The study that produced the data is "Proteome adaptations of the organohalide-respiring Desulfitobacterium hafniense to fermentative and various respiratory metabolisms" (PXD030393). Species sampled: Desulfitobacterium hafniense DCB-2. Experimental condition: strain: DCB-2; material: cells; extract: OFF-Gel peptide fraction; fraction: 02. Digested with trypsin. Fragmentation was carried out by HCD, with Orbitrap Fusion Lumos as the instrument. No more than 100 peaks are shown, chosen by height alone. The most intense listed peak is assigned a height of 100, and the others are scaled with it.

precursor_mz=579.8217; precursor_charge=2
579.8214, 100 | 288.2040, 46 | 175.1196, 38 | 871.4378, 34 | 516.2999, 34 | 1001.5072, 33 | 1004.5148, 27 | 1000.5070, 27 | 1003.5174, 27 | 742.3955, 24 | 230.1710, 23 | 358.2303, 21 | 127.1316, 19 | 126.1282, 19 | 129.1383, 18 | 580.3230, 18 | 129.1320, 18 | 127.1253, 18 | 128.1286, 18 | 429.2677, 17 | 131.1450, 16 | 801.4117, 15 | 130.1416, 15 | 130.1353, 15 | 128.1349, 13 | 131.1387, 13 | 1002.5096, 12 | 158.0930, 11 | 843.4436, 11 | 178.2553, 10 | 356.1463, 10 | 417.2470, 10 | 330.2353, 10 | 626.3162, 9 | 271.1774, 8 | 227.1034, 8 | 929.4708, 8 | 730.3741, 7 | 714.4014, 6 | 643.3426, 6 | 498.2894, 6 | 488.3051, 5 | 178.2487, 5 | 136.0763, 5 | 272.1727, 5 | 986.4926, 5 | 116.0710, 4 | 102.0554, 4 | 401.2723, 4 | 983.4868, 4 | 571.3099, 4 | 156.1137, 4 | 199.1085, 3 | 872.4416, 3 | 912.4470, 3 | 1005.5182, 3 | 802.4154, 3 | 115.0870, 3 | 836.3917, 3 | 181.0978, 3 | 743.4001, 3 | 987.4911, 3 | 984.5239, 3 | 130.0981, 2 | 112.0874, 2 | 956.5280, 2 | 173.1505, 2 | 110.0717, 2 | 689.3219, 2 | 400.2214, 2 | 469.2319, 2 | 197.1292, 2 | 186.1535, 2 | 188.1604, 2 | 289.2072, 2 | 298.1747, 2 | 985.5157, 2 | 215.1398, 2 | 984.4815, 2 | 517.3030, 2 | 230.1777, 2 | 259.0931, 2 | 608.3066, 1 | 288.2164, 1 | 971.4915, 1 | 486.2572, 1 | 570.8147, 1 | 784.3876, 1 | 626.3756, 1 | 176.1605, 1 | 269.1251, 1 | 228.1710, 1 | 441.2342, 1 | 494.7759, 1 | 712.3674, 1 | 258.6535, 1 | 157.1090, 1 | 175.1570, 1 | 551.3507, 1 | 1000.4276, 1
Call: (+229.16)-QASPEELR (confidence 0.99)
Mods: a TMT 6/10/11-plex tag on the N-terminus
Chemical formula: C46[13C]4H84N13[15N]O17
Calculated mass: 1157.6243 Da
Mass error: +3.9 ppm
Matched intensity: 75%
Bonds covered: 6 of 7
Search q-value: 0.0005
Source protein: ABC transporter related (Dhaf_2168, B8FSJ1)
Position in protein: 431-438
Organism: Desulfitobacterium hafniense
Stretches of unproven order: P4-E5
Labelled peaks:
175.1196	y1 +R
288.2040	y2 +L
417.2470	y3 +E
643.3426	y5 +PE
730.3741	y6 +S
801.4117	y7 +A
358.2303	b1 +(+229.16)-Q
429.2677	b2 +A
516.2999	b3 +S
742.3955	b5 +PE
871.4378	b6 +E
984.5239	b7 +L
157.1090	y1-18
158.0930	y1-17
271.1774	y2-17
400.2214	y3-17
626.3162	y5-17
712.3674	y6-18
784.3876	y7-17
498.2894	b3-18
330.2353	a1
401.2723	a2
488.3051	a3
714.4014	a5
843.4436	a6
956.5280	a7
570.8147	precursor-18^2+
571.3099	precursor-17^2+
579.8214	precursor^2+
199.1085	PE-28 internal
227.1034	PE internal
259.0931	EE internal
356.1463	PEE internal
469.2319	PEEL internal
102.0554	imm. E
112.0874	imm. R-17
230.1710	whole tag
126.1282	tag reporter
127.1253	tag reporter
127.1316	tag reporter
128.1286	tag reporter
128.1349	tag reporter
129.1320	tag reporter
129.1383	tag reporter
130.1353	tag reporter
130.1416	tag reporter
131.1387	tag reporter
131.1450	tag reporter
289.2072	y2 M+1
517.3030	b3 M+1
580.3230	precursor^2+ M+1
743.4001	b5 M+1
802.4154	y7 M+1
872.4416	b6 M+1